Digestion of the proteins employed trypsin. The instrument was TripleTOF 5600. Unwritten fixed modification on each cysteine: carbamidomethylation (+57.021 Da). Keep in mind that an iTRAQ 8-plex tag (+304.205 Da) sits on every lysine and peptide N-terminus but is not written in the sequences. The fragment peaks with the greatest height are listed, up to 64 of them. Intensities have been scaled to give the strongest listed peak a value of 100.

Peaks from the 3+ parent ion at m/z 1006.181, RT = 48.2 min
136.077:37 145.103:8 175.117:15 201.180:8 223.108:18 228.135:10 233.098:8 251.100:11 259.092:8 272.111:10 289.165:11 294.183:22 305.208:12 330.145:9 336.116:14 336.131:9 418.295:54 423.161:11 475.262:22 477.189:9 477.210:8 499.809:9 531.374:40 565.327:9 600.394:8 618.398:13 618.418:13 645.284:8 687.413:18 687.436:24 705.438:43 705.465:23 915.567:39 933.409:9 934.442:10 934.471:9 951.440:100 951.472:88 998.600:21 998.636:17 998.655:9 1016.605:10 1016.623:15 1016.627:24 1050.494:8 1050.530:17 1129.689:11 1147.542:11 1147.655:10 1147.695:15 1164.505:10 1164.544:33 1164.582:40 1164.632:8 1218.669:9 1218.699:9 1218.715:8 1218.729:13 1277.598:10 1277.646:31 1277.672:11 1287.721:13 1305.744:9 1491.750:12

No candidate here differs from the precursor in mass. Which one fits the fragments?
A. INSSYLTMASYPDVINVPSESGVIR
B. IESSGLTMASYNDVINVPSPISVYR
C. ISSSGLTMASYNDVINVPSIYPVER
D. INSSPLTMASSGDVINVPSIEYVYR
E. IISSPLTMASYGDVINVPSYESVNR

Best fit: E
The b and y ions that match come to 2 for A, 2 for B, 2 for C, 2 for D and 17 for E.

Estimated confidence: 0.99
Fragment annotation: 175.117 y1 | 289.165 y2 | 475.262 y4 | 951.440 y8 | 1050.530 y9 | 1164.582 y10 | 1277.646 y11 | 1491.750 y13 | 418.295 b1 | 531.374 b2 | 618.418 b3 | 705.438 b4 | 915.567 b6 | 1016.627 b7 | 1147.655 b8 | 1218.699 b9 | 1305.744 b10 | 933.409 y8-18 | 934.442 y8-17 | 1147.542 y10-17 | 600.394 b3-18 | 687.436 b4-18 | 998.636 b7-18 | 1129.689 b8-18 | 1287.721 b10-18 | 223.108 internal SY-28 | 228.135 internal IN | 233.098 internal TM | 251.100 internal SY | 336.116 internal YGD | 136.077 immonium Y | 305.208 intact tag